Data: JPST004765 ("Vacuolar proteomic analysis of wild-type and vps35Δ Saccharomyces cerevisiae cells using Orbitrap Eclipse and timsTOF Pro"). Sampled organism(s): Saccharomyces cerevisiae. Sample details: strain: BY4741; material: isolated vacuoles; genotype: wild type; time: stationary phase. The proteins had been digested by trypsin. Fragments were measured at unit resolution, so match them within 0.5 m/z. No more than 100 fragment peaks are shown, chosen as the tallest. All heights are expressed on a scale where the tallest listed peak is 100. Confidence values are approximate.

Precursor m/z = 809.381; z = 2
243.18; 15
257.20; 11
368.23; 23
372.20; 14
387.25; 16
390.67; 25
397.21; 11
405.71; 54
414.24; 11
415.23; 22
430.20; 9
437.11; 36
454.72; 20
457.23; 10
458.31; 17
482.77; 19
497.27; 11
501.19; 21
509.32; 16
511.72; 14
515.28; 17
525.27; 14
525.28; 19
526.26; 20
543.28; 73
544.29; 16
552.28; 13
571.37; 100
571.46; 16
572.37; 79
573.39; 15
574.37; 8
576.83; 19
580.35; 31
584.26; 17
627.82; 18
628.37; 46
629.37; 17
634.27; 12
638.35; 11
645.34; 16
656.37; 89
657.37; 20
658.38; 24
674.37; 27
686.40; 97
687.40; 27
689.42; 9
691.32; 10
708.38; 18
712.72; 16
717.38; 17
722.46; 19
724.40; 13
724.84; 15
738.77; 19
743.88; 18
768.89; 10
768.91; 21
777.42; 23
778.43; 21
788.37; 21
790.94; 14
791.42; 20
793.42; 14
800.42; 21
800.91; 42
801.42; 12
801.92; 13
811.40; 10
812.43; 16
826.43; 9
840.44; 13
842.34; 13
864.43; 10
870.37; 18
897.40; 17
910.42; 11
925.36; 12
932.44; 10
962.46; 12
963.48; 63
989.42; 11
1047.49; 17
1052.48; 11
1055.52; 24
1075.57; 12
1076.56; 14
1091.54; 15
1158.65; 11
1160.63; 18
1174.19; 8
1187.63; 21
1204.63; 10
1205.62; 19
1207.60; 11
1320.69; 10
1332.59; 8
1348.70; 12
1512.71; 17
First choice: GNIEEIM[+15.9949]EDPWIR
Est. probability: 0.90
Mods: oxidation on M7
Protein match: Nitrogen permease reactivator protein (NPR1, P22211)
Position in protein: 731-743
Taxon: Saccharomyces cerevisiae
Observed mass: 1616.747 Da
Order taken from the database: G1-E4, M7-E8, P10-R13
Peak assignments:
* 257.20 = a3
* 397.21 = b4-NH3
* 414.24 = b4
* 515.28 = a5
* 525.28 = b5-H2O
* 526.26 = b5-NH3
* 543.28 = b5
* 544.29 = b5 M+1
* 571.37 = y4
* 638.35 = b6-H2O
* 656.37 = b6
* 657.37 = b6 M+1
* 686.40 = y5
* 687.40 = y5 M+1
* 800.42 = precursor-H2O++
* 932.44 = b8
* 962.46 = y7
* 1047.49 = b9
* 1075.57 = y8
* 1204.63 = y9